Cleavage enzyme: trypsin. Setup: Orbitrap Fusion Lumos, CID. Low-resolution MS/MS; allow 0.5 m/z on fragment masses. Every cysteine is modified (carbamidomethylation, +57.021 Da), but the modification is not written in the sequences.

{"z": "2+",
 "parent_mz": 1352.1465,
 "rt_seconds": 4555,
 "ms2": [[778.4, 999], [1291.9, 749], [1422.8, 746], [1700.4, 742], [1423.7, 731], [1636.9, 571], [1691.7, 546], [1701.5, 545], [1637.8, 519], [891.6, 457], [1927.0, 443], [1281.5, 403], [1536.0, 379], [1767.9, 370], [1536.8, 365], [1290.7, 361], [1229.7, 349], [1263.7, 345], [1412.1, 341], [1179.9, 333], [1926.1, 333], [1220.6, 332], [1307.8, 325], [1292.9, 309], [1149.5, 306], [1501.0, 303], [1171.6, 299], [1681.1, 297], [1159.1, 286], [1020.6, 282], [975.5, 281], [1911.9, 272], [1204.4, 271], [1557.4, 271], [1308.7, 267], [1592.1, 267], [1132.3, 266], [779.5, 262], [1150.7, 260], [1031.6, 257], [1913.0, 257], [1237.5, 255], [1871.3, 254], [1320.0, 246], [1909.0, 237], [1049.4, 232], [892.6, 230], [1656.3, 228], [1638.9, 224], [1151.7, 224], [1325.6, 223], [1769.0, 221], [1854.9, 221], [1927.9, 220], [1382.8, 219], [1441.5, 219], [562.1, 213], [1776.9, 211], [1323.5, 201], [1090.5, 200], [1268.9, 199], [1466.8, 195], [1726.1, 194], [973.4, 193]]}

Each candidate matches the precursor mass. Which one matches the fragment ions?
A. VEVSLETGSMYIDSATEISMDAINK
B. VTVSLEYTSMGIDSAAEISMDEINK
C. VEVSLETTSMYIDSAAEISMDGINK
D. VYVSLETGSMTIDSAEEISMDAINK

Final answer: D, VYVSLETGSMTIDSAEEISMDAINK.

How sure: secure
Fragment assignments:
y7: 778.4
y7 iso1: 779.5
y8: 891.6
y8 iso1: 892.6
y9: 1020.6
b10-H2O: 1049.4
y10: 1149.5
y22++: 1171.6
y11: 1220.6
b12-H2O: 1263.7
y12: 1307.8
y12 iso1: 1308.7
y13: 1422.8
y13 iso1: 1423.7
y14: 1536.0
y14 iso1: 1536.8
y15: 1636.9
y15 iso1: 1637.8
y16: 1767.9
y16 iso1: 1769.0
y17: 1854.9
y18: 1911.9
y18 iso1: 1913.0
b18: 1926.1
b18 iso1: 1927.0